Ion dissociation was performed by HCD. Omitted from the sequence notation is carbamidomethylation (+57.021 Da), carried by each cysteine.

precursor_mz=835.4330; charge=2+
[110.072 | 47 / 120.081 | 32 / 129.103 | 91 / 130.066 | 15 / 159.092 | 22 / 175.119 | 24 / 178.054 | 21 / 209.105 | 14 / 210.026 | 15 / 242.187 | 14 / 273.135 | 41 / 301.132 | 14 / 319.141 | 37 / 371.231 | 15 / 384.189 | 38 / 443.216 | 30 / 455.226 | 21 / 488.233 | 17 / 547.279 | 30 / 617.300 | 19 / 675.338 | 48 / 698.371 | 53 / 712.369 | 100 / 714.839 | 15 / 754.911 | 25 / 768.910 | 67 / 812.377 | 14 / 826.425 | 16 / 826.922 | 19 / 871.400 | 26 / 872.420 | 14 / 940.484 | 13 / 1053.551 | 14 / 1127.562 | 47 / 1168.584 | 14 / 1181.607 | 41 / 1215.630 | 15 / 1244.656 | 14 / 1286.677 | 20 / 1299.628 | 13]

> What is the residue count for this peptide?
Number of residues: 14.

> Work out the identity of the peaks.
110.07 Imm-H | 209.11 internal-AH | 242.19 b(2) | 371.23 b(3) | 384.19 y(3) | 455.23 y(4) | 617.30 b(5) | 712.37 b(12)++ | 714.84 y(12)++ | 768.91 b(13)++ | 812.38 y(7) | 826.43 prec-H2O++ | 826.92 prec-NH3++ | 940.48 y(8) | 1053.55 y(9) | 1168.58 y(10) | 1215.63 b(10) | 1286.68 b(11) | 1299.63 y(11)

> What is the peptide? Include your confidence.
KLEMDLKDLEAHID
Probability: 0.99
Lower-ranked matches: none close

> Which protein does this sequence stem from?
Myosin-9 (MYH9, P35579), residues 1614 to 1627.

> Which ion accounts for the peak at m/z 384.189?
m/z 384.189 = y(3); the last 3 residues (HID), charge 1+.